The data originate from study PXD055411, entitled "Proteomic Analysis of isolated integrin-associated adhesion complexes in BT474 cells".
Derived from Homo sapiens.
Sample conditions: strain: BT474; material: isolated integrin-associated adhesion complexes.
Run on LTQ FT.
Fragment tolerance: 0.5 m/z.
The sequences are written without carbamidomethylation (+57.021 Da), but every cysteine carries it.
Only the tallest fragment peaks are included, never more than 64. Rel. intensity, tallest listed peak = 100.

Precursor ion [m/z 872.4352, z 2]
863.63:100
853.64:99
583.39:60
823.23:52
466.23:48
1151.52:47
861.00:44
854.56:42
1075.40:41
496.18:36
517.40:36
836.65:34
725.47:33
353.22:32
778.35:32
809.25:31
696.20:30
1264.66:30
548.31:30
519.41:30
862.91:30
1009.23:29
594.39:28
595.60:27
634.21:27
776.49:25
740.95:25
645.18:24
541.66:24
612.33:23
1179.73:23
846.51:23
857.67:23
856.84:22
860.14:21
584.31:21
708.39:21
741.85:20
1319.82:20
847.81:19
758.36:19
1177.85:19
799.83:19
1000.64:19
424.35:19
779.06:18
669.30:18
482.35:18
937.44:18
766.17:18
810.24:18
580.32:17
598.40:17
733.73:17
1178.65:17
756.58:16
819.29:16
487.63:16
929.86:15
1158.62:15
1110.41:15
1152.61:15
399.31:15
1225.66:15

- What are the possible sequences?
  VVILDEPSTGVDPCSR
Reliability: 0.98

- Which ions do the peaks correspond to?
  y4	519.41
y5	634.21
y10	1075.40
y12	1319.82
y15(2+)	823.23
b6	669.30
b8	853.64
b12	1225.66
precursor-H2O(2+)	863.63
b8+i	854.56

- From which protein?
  Glucosylceramide transporter ABCA12 (ABCA12, Q86UK0), residues 1499 to 1514.

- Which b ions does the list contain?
  b6, b8 and b12.

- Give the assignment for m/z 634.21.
  The m/z 634.21 peak is y5, meaning the last 5 residues (DPCSR), charge 1+.